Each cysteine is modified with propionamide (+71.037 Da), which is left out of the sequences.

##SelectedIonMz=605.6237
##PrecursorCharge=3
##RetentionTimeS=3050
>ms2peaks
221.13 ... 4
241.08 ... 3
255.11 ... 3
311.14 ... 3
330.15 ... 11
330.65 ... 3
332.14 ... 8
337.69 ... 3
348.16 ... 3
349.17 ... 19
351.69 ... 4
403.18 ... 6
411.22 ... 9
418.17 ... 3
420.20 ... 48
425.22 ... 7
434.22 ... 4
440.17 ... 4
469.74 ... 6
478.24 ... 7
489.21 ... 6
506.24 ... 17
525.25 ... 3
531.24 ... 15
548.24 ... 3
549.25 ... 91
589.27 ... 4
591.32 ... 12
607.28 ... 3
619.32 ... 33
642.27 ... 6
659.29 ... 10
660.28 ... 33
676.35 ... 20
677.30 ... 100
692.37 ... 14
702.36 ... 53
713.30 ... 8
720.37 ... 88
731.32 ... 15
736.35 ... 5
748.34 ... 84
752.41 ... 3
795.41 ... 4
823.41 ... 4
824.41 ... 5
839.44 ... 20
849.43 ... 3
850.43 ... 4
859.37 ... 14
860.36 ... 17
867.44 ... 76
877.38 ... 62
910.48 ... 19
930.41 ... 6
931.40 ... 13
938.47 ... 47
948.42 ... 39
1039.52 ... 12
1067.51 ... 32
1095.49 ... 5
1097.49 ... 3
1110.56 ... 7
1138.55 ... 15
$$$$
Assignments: 349.17 = y2; 420.20 = y3; 549.25 = y4; 677.30 = y5; 748.34 = y6; 877.38 = y7; 948.42 = y8; 1095.49 = y9; 548.24 = y9++; 850.43 = y14++; 506.24 = b4; 619.32 = b5; 720.37 = b6; 867.44 = b7; 434.22 = b7++; 938.47 = b8; 469.74 = b8++; 1067.51 = b9; 1138.55 = b10; 332.14 = y2-NH3; 403.18 = y3-NH3; 531.24 = y4-H2O; 659.29 = y5-H2O; 660.28 = y5-NH3; 330.15 = y5-H2O++; 330.65 = y5-NH3++; 731.32 = y6-NH3; 859.37 = y7-H2O; 860.36 = y7-NH3; 930.41 = y8-H2O; 931.40 = y8-NH3; 255.11 = b2-NH3; 418.17 = b3-NH3; 489.21 = b4-NH3; 702.36 = b6-H2O; 351.69 = b6-H2O++; 849.43 = b7-H2O; 425.22 = b7-H2O++; 525.25 = b9-H2O++; 478.24 = a4; 591.32 = a5; 692.37 = a6; 839.44 = a7; 910.48 = a8; 1039.52 = a9; 1110.56 = a10; 348.16 = internal-FAE
Candidate: DRYALTFAEAQEACR (99%)
Calculated monoisotopic mass: 1813.8417 Da
Explained intensity: 92%
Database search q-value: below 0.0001
From protein: Neurocan core protein (NCAN, O14594)
Protein positions: 169-183
Organism: Homo sapiens
Residues whose order the peaks leave open: R2-A4, C14-R15

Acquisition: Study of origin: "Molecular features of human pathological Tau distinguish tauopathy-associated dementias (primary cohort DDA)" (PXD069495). The sample was taken from Homo sapiens. Experimental condition: material: cerebral cortex; clinical group: Alzheimer disease; extract: sarkosyl-insoluble fraction. The digest was prepared with trypsin. Spectrometer: timsTOF Pro.